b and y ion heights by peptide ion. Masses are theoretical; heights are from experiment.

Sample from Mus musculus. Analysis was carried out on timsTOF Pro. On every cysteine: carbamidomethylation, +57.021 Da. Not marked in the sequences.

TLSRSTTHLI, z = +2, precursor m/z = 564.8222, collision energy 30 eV
382.245 (100) [y3]
458.272 (53) [b4]
545.304 (46) [b5]
584.340 (50) [y5]
646.352 (78) [b6]
747.400 (80) [b7]
884.458 (28) [b8]
914.505 (72) [y8]
997.543 (23) [b9]

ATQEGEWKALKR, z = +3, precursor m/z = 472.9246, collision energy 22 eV
430.193 (100) [b4]
487.335 (35) [y4]
494.290 (77) [y8^2]
558.812 (93) [y9^2]
622.841 (100) [y10^2]
673.365 (71) [y11^2]
801.509 (69) [y6]
987.573 (68) [y8]
1001.469 (39) [b9]

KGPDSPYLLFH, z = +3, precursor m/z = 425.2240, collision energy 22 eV
303.145 (52) [y2]
395.218 (66) [y6^2]
416.229 (91) [y3]
485.235 (100) [b5]
529.313 (87) [y4]
582.288 (50) [b6]
692.377 (9) [y5]
745.352 (69) [b7]
858.436 (33) [b8]

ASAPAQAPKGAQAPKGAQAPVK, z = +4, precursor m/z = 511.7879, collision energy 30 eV
343.234 (57) [y3]
398.203 (48) [b5]
414.271 (39) [y4]
448.272 (37) [y9^2]
483.790 (57) [y10^2]
526.262 (24) [b6]
542.330 (35) [y5]
583.338 (41) [y12^2]
611.849 (33) [y13^2]
670.388 (38) [y7]
675.896 (65) [y14^2]
687.878 (32) [b15^2]
724.423 (48) [y15^2]
759.941 (35) [y16^2]
823.970 (37) [y17^2]
851.455 (35) [b19^2]
859.489 (61) [y18^2]
895.536 (100) [y9]
908.015 (15) [y19^2]
966.573 (33) [y10]
1078.564 (22) [b12]
1094.632 (16) [y11]

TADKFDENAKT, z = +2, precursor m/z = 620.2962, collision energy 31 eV
433.241 (83) [y4]
562.283 (35) [y5]
563.282 (94) [b5]
677.310 (93) [y6]
678.309 (39) [b6]
807.352 (100) [b7]
824.378 (82) [y7]
921.395 (61) [b8]
952.473 (53) [y8]
992.432 (28) [b9]
1067.500 (25) [y9]

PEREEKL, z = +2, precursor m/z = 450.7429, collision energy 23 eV
383.204 (43) [b3]
389.239 (46) [y3]
512.246 (78) [b4]
518.282 (43) [y4]
641.289 (100) [b5]
674.383 (57) [y5]
769.384 (58) [b6]
803.426 (83) [y6]

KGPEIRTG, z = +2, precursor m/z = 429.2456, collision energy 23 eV
333.188 (37) [y3]
446.272 (71) [y4]
525.303 (47) [b5]
575.315 (100) [y5]
672.367 (62) [y6]
681.404 (32) [b6]
729.389 (95) [y7]

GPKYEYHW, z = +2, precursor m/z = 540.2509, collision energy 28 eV
342.156 (27) [y2]
446.240 (18) [b4]
505.219 (32) [y3]
575.282 (23) [b5]
634.262 (31) [y4]
738.346 (59) [b6]
797.325 (100) [y5]
875.405 (47) [b7]
925.420 (39) [y6]

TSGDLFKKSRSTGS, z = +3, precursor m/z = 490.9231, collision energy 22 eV
361.135 (34) [b4]
361.693 (23) [y7^2]
425.741 (35) [y8^2]
499.275 (37) [y9^2]
507.252 (26) [y5]
555.817 (40) [y10^2]
594.284 (26) [y6]
613.330 (44) [y11^2]
621.288 (5) [b6]
641.841 (75) [y12^2]
683.360 (21) [b13^2]
685.357 (100) [y13^2]
722.379 (62) [y7]
850.474 (23) [y8]
964.510 (14) [b9]
997.543 (9) [y9]

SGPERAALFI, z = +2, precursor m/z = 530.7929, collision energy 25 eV
392.254 (31) [y3]
527.257 (26) [b5]
598.294 (28) [b6]
669.331 (87) [b7]
690.430 (8) [y6]
782.416 (100) [b8]
819.472 (24) [y7]
916.525 (28) [y8]
929.484 (41) [b9]

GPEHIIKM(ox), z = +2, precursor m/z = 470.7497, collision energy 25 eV
407.232 (99) [y3]
520.316 (14) [y4]
534.267 (55) [b5]
647.351 (58) [b6]
657.375 (70) [y5]
775.446 (100) [b7]
786.418 (46) [y6]

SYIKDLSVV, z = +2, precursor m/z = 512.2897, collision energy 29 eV
304.187 (19) [y3]
364.187 (28) [b3]
492.282 (8) [b4]
532.298 (8) [y5]
607.309 (60) [b5]
660.393 (48) [y6]
720.393 (30) [b6]
773.477 (39) [y7]
807.425 (100) [b7]
906.493 (16) [b8]
936.540 (19) [y8]

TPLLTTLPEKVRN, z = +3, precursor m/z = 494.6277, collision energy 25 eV
312.192 (32) [b3]
371.714 (100) [y6^2]
388.230 (34) [y3]
425.276 (5) [b4]
428.256 (29) [y7^2]
478.780 (28) [y8^2]
516.325 (23) [y4]
526.324 (42) [b5]
529.304 (32) [y9^2]
585.846 (70) [y10^2]
627.371 (22) [b6]
642.388 (57) [y11^2]
645.368 (31) [y5]
690.914 (41) [y12^2]
740.455 (29) [b7]
742.421 (45) [y6]
855.505 (10) [y7]
956.552 (11) [y8]
1057.600 (15) [y9]